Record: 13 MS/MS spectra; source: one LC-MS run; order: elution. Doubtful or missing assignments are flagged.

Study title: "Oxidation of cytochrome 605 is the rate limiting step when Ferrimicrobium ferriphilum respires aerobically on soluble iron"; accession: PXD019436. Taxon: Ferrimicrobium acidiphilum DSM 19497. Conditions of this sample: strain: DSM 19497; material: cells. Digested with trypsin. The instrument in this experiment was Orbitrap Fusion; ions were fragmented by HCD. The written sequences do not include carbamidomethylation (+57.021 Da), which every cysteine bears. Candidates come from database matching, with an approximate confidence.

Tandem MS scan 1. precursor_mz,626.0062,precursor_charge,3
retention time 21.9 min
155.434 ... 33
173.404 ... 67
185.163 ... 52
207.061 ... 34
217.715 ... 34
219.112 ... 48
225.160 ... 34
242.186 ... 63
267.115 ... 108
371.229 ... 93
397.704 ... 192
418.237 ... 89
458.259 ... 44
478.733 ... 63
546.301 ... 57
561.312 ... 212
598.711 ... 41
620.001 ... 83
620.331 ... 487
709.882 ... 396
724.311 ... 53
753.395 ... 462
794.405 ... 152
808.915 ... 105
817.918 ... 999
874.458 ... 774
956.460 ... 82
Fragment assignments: b2-NH3 (225.160); b2 (242.186); b3 (371.229); b4 (458.259); b10++ (561.312); prec-H2O+++ (620.001); prec-NH3+++ (620.331); y13++ (709.882); y14++ (753.395); y15-H2O++ (808.915); y15++ (817.918); y16++ (874.458)
Proposed peptide: KLESPAQ(+0.98)PLRQ(+0.98)VGAHSR (fairly high)
Share of listed intensity explained: 77%; Observed mass: 1874.997 Da; Residues whose order the peaks leave open: P5-R10, Q11-R17

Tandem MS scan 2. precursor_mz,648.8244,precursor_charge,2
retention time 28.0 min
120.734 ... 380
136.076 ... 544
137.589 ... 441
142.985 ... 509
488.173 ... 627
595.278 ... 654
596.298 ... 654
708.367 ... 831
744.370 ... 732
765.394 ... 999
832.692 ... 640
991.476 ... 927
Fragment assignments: b6 (595.278); b7 (708.367); b8 (765.394); b10 (991.476)
Proposed peptide: IGSHAEIGPESSL (fairly high)
Share of listed intensity explained: 43%; Observed mass: 1295.634 Da; Cleavage: one end was not made by the enzyme; Residues whose order the peaks leave open: I1-E6, P9-E10, S11-L13

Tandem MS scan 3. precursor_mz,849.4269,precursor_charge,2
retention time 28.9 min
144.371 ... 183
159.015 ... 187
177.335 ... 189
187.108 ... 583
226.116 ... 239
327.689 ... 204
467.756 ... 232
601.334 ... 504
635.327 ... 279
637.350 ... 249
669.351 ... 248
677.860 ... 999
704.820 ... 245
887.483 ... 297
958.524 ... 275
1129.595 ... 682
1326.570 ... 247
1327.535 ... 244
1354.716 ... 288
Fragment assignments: int VS (187.108); y14-NH3++ (669.351); y14++ (677.860); y9 (887.483); y10 (958.524); y12 (1129.595); y14 (1354.716)
Proposed peptide: DLDPQGNATTGLGVSPR (fairly high)
Share of listed intensity explained: 53%; Observed mass: 1696.839 Da; Cleavage: one end was not made by the enzyme; Residues whose order the peaks leave open: D1-D3, P4-Q5, G6-N7, T9-R17

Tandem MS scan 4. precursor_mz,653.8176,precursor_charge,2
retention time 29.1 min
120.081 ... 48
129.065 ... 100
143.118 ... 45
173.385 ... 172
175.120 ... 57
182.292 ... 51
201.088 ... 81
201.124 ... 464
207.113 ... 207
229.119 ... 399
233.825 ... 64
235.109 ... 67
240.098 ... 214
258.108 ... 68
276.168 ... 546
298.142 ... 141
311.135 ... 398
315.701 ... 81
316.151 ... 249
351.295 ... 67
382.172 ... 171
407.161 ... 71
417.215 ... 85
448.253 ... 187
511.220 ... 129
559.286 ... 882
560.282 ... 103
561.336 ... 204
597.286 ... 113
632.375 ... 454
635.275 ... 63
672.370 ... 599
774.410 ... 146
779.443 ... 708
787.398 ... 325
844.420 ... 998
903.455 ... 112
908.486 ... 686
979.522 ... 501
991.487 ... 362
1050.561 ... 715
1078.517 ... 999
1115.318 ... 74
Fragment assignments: imm(F) (120.081); y1 (175.120); a2 (201.124); int SF-CO (207.113); b2 (229.119); int SF (235.109); y2 (276.168); b3-H2O (298.142); b3 (316.151); int SFGD (407.161); y5 (559.286); b6 (635.275); y6 (672.370); y7 (787.398); y8 (844.420); y9 (991.487); y10 (1078.517)
Proposed peptide: VESFGDLPADTR (high)
Share of listed intensity explained: 53%; Observed mass: 1305.621 Da; Cleavage: one end was not made by the enzyme; Residues whose order the peaks leave open: V1-E2, P8-D10

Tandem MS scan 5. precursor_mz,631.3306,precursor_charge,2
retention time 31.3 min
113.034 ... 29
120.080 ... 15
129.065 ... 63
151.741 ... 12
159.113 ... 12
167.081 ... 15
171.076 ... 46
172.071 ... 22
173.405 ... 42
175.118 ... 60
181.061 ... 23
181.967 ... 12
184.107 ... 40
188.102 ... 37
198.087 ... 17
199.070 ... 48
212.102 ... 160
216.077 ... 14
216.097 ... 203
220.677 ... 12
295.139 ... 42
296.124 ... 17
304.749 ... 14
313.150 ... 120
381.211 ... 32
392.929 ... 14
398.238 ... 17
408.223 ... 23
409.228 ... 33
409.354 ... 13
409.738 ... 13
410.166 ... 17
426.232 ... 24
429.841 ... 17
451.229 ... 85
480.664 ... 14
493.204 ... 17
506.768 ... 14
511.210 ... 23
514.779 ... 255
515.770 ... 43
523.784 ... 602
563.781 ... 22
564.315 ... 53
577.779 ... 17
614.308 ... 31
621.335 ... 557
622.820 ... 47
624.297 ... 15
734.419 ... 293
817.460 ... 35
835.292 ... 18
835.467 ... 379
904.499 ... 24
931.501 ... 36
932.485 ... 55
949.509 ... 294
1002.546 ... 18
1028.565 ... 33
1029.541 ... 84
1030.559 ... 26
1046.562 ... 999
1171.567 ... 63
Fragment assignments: imm(F) (120.080); y1 (175.118); int NP-CO (184.107); a2 (188.102); b2-H2O (198.087); b2-NH3 (199.070); int NP (212.102); b2 (216.097); b3-H2O (295.139); b3-NH3 (296.124); b3 (313.150); y7-H2O++ (409.228); b4-NH3 (410.166); int PNTL (426.232); y3 (451.229); b5-NH3 (511.210); y9-H2O++ (514.779); y9++ (523.784); y4 (564.315); y5 (621.335); prec-NH3++ (622.820); b6-NH3 (624.297); y6 (734.419); y7-H2O (817.460); y7 (835.467); y8-H2O (931.501); y8-NH3 (932.485); y8 (949.509); y9-NH3 (1029.541); y9 (1046.562)
Proposed peptide: TNPNTLGLFER (high)
Share of listed intensity explained: 86%; Observed mass: 1260.647 Da; Cleavage: one end was not made by the enzyme; Residues whose order the peaks leave open: T1-N2, F9-E10

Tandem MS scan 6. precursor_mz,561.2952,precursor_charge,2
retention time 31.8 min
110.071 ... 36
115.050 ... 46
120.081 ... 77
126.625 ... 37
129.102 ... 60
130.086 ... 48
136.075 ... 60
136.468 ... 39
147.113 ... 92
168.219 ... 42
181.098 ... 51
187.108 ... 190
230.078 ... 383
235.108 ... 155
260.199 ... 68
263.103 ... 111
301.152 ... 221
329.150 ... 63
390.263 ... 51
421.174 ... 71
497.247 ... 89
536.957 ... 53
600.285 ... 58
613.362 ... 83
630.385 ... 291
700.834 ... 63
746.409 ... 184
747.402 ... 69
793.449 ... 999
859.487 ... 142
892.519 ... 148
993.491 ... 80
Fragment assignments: b2 (115.050); y1-H2O (129.102); y1-NH3 (130.086); imm(Y) (136.075); y1 (147.113); b3 (230.078); y2 (260.199); a4 (301.152); b4 (329.150); int YQQ(+0.98) (421.174); y5-NH3 (613.362); y5 (630.385); y6 (793.449); y7 (892.519)
Proposed peptide: GGDVYQQ(+0.98)LLK (medium); or GGDVYQ(+0.98)QLLK (very low)
The peaks do not settle the modification site.
Observed mass: 1120.576 Da

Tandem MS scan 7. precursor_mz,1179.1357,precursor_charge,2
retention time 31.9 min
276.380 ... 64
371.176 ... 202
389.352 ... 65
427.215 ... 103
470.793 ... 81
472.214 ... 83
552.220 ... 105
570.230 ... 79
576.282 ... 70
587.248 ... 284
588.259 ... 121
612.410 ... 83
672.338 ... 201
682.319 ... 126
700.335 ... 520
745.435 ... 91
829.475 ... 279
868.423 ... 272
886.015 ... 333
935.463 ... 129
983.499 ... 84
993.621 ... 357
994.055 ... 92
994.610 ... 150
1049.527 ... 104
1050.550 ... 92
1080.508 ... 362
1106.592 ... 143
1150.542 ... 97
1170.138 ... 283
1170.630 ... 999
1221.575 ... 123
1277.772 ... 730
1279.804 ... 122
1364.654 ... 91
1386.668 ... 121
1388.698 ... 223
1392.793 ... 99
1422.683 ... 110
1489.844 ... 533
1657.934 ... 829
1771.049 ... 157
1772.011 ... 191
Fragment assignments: b3 (371.176); b5 (587.248); y6 (612.410); a6 (672.338); b6-H2O (682.319); b6 (700.335); y14++ (745.435); y16++ (829.475); b8 (868.423); y17++ (886.015); y9 (993.621); y19++ (994.055); b20++ (1049.527); b10 (1080.508); prec-H2O++ (1170.138); prec-NH3++ (1170.630); y12 (1277.772); b13 (1364.654); y13 (1392.793); y14 (1489.844); y16 (1657.934); y17 (1771.049)
Proposed peptide: CPLTDLPAPN(+0.98)GQVPQRPALAIK (fairly high)
Share of listed intensity explained: 75%; Observed mass: 2356.257 Da; Residues whose order the peaks leave open: C1-L3, T4-D5, P7-A8, G11-V13, P14-R16, P17-A20, I21-K22

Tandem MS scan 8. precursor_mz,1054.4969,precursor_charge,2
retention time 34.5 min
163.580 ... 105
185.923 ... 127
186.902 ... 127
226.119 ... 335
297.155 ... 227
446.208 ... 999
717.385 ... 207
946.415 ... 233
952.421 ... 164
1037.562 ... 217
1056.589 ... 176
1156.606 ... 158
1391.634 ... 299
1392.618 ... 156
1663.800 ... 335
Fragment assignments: int PQ (226.119); int PQA (297.155); y4 (446.208); b8 (717.385); b12-H2O (1037.562); b13 (1156.606); y13 (1391.634)
Proposed peptide: SLITSGASPAAVTTM(+15.99)EEPQAM (low)
Observed mass: 2106.979 Da

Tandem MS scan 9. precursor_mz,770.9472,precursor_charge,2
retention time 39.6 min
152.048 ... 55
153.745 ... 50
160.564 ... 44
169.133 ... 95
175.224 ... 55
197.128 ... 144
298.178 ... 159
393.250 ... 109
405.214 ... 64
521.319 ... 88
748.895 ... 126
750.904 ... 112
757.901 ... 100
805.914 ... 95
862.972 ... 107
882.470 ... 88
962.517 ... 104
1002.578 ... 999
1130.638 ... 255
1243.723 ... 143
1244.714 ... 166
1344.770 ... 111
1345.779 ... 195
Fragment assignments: a2 (169.133); b2 (197.128); b3 (298.178); b4-H2O (393.250); y8 (1002.578); y9 (1130.638); y10 (1243.723); y11 (1344.770)
Proposed peptide: PVTLQPQYNLLVR (fairly high)
Share of listed intensity explained: 58%; Observed mass: 1539.880 Da; Residues whose order the peaks leave open: P1-V2, P6-R13

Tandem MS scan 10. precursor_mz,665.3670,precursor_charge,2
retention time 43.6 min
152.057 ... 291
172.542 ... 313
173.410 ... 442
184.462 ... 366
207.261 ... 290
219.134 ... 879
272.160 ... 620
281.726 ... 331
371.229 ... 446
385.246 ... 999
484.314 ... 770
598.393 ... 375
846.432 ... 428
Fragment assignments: y2 (219.134); b3 (272.160); b4 (385.246); b5 (484.314)
Proposed peptide: SALIVVGDDQLSL (fairly high)
Share of listed intensity explained: 50%; Observed mass: 1328.719 Da; Cleavage: one end was not made by the enzyme; Residues whose order the peaks leave open: S1-L3, V6-L11, S12-L13

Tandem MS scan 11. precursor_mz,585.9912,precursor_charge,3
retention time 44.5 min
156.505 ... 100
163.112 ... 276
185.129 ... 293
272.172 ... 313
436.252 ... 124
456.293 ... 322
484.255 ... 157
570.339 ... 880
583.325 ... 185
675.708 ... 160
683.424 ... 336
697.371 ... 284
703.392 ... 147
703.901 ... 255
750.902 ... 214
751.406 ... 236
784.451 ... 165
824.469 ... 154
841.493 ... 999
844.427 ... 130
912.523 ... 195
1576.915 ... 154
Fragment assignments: b2 (185.129); y2 (272.172); y4 (456.293); b5 (484.255); y5 (570.339); b6 (583.325); y6 (683.424); b7 (697.371); y14++ (750.902); y14++ iso1 (751.406); y8-NH3 (824.469); y8 (841.493); b8 (844.427); y9 (912.523)
Proposed peptide: IAAPMVNFASALNALPR (high)
Share of listed intensity explained: 77%; Observed mass: 1754.952 Da; Cleavage: one end was not made by the enzyme; Residues whose order the peaks leave open: I1-A2, P4-M5, S10-A11, A14-L15, P16-R17

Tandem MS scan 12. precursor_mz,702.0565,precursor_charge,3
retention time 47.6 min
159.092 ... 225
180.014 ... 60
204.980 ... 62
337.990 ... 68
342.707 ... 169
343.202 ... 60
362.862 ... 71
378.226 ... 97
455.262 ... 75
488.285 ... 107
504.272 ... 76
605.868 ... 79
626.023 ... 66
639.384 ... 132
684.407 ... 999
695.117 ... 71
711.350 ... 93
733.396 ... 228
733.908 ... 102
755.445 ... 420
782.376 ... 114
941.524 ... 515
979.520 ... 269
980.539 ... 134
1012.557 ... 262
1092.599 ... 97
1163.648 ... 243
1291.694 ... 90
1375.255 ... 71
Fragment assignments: imm(W) (159.092); y6++ (342.707); y7++ (378.226); b6 (455.262); y4 (488.285); b8 (639.384); y6 (684.407); y14++ (733.396); y7 (755.445); y8 (941.524); b12 (979.520); y9 (1012.557); b13 (1092.599); b14 (1163.648)
Proposed peptide: GGVGLALAPGGQ(+0.98)IAWAPVIAER (fairly high)
Share of listed intensity explained: 76%; Observed mass: 2103.148 Da; Residues whose order the peaks leave open: G1-A6, L7-A8, P9-Q12, P17-V18, I19-R22

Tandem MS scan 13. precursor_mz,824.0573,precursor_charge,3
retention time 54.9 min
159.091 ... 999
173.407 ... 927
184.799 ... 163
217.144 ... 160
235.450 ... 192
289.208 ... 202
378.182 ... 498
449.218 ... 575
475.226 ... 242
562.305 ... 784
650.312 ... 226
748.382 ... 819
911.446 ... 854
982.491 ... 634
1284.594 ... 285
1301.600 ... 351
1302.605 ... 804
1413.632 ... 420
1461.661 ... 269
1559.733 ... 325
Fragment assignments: imm(W) (159.091); y3 (378.182); y4 (449.218); b5 (475.226); y5 (562.305); y6 (748.382); y7 (911.446); y8 (982.491); b13-NH3 (1284.594); b13 (1301.600); b13 iso1 (1302.605)
Proposed peptide: VGGFNPALDSVEDWAYWIACAK at M+1 (fairly high)
Share of listed intensity explained: 70%; Observed mass: 2469.150 Da (M+1 peak); Residues whose order the peaks leave open: V1-N5, P6-D13, C20-K22